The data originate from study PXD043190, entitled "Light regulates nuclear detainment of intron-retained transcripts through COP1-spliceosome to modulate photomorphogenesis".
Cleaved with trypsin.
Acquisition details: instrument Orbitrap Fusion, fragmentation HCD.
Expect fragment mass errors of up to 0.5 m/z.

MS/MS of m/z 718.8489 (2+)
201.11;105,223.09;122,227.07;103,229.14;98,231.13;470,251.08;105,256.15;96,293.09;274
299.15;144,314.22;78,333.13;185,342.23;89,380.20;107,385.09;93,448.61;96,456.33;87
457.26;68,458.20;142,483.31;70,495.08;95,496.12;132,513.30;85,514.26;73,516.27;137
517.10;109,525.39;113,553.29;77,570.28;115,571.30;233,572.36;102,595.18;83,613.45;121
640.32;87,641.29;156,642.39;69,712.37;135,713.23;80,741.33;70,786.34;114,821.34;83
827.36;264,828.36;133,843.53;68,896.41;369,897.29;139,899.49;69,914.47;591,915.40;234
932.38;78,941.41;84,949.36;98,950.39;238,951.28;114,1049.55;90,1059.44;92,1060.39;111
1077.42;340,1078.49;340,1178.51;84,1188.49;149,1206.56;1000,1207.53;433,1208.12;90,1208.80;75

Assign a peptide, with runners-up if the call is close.
  GAKPESAADSYEVL: 99%

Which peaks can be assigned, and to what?
ion	m/z
a_3	229.14
y_2	231.13
y_3-H2O	342.23
b_5	483.31
b_6-NH3	553.29
b_6	570.28
b_7	641.29
b_7 iso1	642.39
b_8	712.37
b_8 iso1	713.23
b_9	827.36
b_9 iso1	828.36
b_10-H2O	896.41
b_10-H2O iso1	897.29
b_10	914.47
b_10 iso1	915.40
b_11-H2O	1059.44
b_11-NH3	1060.39
b_11	1077.42
a_12	1178.51
b_12-H2O	1188.49
b_12	1206.56
b_12 iso1	1207.53

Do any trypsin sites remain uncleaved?
The peptide contains none.

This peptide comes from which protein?
Isoleucine--tRNA ligase, cytoplasmic (At4g10320, F4JLM5), residues 294 to 307; number of other genes with the same peptide: 4.

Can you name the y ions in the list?
y2.

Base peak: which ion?
Ion: b_12. m/z: 1206.56. Corresponds to the first 12 residues (GAKPESAADSYE), charge 1+.